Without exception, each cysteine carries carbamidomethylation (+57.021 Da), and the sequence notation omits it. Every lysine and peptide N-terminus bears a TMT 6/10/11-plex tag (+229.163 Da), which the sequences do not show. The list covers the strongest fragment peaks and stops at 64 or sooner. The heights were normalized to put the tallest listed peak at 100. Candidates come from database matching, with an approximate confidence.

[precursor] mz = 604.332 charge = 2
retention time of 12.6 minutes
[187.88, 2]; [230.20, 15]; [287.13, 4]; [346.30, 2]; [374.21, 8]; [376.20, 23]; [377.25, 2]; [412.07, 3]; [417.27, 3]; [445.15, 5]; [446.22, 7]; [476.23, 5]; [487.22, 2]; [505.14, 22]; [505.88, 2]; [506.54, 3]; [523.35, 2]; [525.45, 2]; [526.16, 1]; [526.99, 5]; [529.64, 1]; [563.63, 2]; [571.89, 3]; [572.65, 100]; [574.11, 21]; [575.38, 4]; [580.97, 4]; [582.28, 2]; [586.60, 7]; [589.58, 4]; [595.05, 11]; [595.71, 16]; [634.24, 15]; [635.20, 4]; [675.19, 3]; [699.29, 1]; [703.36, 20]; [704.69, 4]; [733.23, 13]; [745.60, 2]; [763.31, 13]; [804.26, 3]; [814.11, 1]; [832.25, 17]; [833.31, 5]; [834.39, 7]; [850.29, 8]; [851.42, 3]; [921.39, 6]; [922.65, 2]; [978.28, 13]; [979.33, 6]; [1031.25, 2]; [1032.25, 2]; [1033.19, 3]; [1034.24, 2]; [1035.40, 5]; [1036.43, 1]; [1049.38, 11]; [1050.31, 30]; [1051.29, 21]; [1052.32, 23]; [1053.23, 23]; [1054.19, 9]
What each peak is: 376.20 y1 +K, 505.14 y2 +E, 634.24 y3 +E, 763.31 y4 +E, 834.39 y5 +A, 921.39 y6 +S, 287.13 b1 +G, 374.21 b2 +S, 445.15 b3 +A, 574.11 b4 +E, 703.36 b5 +E, 832.25 b6 +E, 417.27 a3, 675.19 a5, 804.26 a6, 595.05 p-18^2+, 377.25 y1 isotope, 635.20 y3 isotope, 833.31 b6 isotope
Candidates: {"GSAEEEK": 0.99}
Elemental formula: C45[13C]8H88N10[15N]2O19
Precursor neutral mass: 1206.649 Da
Stretches of unproven order: none

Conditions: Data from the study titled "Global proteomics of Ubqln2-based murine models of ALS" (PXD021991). Organisms in this study: Homo sapiens and Mus musculus. Sample conditions: material: hippocampus; tmt channels: Ubqln2 knockout and wild type littermates mixed; method: TMT10-plex SPS-MS3, Orbitrap Fusion; fraction: 5. Digest: trypsin. Precursor fragmentation: CID. Fragments were measured at unit resolution, so match them within 0.5 m/z.